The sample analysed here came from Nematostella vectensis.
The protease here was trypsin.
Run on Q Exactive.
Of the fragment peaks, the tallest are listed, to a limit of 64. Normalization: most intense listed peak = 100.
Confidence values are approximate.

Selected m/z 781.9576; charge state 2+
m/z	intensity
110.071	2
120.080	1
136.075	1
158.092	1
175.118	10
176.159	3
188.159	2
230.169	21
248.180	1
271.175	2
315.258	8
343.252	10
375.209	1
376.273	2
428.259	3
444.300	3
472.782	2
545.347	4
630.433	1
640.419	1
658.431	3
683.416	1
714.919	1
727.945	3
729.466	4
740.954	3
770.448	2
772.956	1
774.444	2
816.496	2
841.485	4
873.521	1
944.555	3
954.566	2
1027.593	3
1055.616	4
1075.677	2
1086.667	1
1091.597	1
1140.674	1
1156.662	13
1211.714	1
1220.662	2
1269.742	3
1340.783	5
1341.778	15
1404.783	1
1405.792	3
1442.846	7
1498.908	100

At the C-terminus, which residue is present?
Residue: arginine (R).

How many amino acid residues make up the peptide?
Length: 13 residues.

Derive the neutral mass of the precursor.
With 1.00728 as the proton mass, (m/z − 1.00728) × 2 = 1561.901 Da.

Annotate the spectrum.
y1 +R 175.118; y12 1220.662; b1 +[TMT6plex]-I 343.252; b2 +T 444.300; b3 +T 545.347; b4 +L 658.431; b5 +A 729.466; b6 +S 816.496; b7 +G 873.521; b8 +A 944.555; b9 +M[Oxidation] 1091.597; y1-NH3 158.092; y2-NH3 271.175; y7-CH4SO 683.416; y8-CH4SO 770.448; y9-CH4SO 841.485; y10-CH4SO 954.566; y11-CH4SO 1055.616; y12-CH4SO 1156.662; b4-H2O 640.419; b9-CH4SO 1027.593; b10-CH4SO 1140.674; b11-CH4SO 1211.714; a1 315.258; a4 630.433; p-H2O++ 772.956; intact tag 230.169

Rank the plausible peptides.
[TMT6plex]-ITTLASGAM[Oxidation]IALR (99%)

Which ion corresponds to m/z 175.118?
The peak at m/z 175.118 is the ion y1, which here means the last residue (R), charge 1+.

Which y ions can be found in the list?
y1 and y12.

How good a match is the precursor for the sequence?
That is an error of -3.7 ppm, since the calculated m/z is 781.9605.

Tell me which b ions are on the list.
b1, b2, b3, b4, b5, b6, b7, b8 and b9.